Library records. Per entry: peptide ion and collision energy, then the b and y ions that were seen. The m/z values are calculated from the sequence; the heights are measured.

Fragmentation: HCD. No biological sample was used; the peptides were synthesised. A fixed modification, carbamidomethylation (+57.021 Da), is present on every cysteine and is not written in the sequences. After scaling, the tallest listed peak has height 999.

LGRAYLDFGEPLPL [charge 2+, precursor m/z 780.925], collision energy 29
132.1019 2 y1
229.1547 999 y2
327.2139 8 b3
342.2387 11 y3
395.2163 2 b7^2
398.2510 5 b4
439.2915 46 y4
468.7505 4 b8^2
497.2613 12 b9^2
561.3143 15 b5
561.7825 34 b10^2
568.3341 2 y5
610.3090 59 b11^2
666.8510 7 b12^2
674.3984 23 b6
715.3774 6 b13^2
772.4240 4 y7
789.4254 79 b7
887.4509 1 y8
936.4938 49 b8
993.5153 28 b9
1122.5579 237 b10
1219.6106 13 b11
1332.6947 370 b12

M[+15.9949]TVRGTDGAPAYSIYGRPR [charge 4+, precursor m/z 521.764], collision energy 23
175.1190 6 y1
249.0903 23 b2
331.6682 17 b6^2
389.1816 29 b7^2
393.8805 680 y10^3
417.5595 20 y11^3
417.6924 123 b8^2
424.7405 15 y7^2
453.2109 120 b9^2
474.9090 6 y13^3
485.2943 6 y4
506.2722 345 y8^2
537.2559 7 b11^2
541.7907 86 y9^2
561.2814 15 b5
579.6324 38 y16^3
590.3171 999 y10^2
612.6552 143 y17^3
625.8356 21 y11^2
646.3378 80 y18^3
654.3464 61 y12^2
662.3290 24 b6
711.8599 46 y13^2
777.3560 13 b7
834.3774 68 b8
905.4146 165 b9

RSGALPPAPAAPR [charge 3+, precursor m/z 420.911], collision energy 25
175.1190 14 y1
243.1452 6 b5^2
256.1530 463 y5^2
272.1717 12 y2
291.6715 412 y6^2
340.1979 98 y7^2
343.2088 54 y3
372.1990 90 b4
375.7165 7 b8^2
388.7243 279 y8^2
414.2459 113 y4
485.2831 999 b5
495.2800 4 b11^2
511.2987 765 y5
582.3358 115 y6
679.3886 348 y7
750.4257 225 b8
776.4413 25 y8

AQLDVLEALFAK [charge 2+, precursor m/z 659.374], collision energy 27
147.1128 31 y1
200.1030 999 b2
218.1499 49 y2
313.1870 129 b3
365.2183 114 y3
428.2140 93 b4
478.3024 59 y4
527.2824 75 b5
549.3395 106 y5
559.8264 10 y10^2
623.8557 14 y11^2
640.3665 23 b6
678.3821 206 y6
769.4091 11 b7
791.4662 433 y7
840.4462 14 b8
890.5346 226 y8
953.5302 10 b9
1005.5615 556 y9
1118.6456 892 y10

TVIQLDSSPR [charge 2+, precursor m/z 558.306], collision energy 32
175.1190 42 y1
201.1234 999 b2
272.1717 103 y2
281.1350 9 y5^2
314.2074 119 b3
337.6770 4 y6^2
359.2037 82 y3
401.7063 63 y7^2
442.2660 62 b4
446.2358 495 y4
458.2484 79 y8^2
555.3501 16 b5
561.2627 550 y5
670.3770 3 b6
674.3468 984 y6
802.4053 784 y7
915.4894 759 y8
1014.5579 8 y9

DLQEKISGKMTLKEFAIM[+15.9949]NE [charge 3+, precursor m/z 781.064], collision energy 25
148.0604 232 y1
229.1183 162 b2
262.1034 814 y2
357.1768 117 b3
409.1388 389 y3
486.2195 106 b4
522.2228 67 y4
565.7974 67 b10^2
672.8632 68 b12^2
727.3985 111 b6
736.9107 111 b13^2
801.4320 92 b14^2
814.4305 118 b7
874.9662 168 b15^2
910.4847 407 b16^2
928.4865 187 y16^2
967.0268 843 b17^2
993.0078 161 y17^2
999.5469 105 b9
1040.5444 999 b18^2
1097.5659 136 b19^2
1211.5977 87 y10

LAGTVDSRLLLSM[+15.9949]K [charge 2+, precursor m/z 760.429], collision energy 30
147.1128 663 y1
185.1284 534 b2
242.1499 256 b3
294.1482 523 y2
343.1976 255 b4
381.1802 911 y3
457.2587 96 b9^2
482.2864 157 y8^2
494.2643 478 y4
539.7999 76 y9^2
557.2930 422 b6
639.8579 132 y11^2
668.3687 654 y12^2
703.8872 587 y13^2
720.4324 290 y6
800.4261 184 b8
963.5656 470 y8
1026.5942 744 b10
1078.5925 344 y9
1139.6783 999 b11
1177.6609 279 y10
1226.7103 408 b12
1335.7301 254 y12
1373.7457 164 b13
1406.7672 104 y13

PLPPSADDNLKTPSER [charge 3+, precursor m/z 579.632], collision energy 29
175.1190 25 y1
211.1441 143 b2
244.6268 10 y4^2
295.1506 9 y5^2
308.1969 7 b3
359.1981 15 y6^2
415.7402 6 y7^2
472.7616 35 y8^2
488.2463 139 y4
530.2751 27 y9^2
587.7886 7 y10^2
589.2940 155 y5
623.3071 32 y11^2
666.8231 79 y12^2
715.3495 483 y13^2
717.3890 59 y6
763.8759 999 y14^2
820.4179 74 y15^2
944.5160 21 y8
1059.5430 15 y9
1174.5698 7 y10
1245.6069 6 y11
1429.6918 9 y13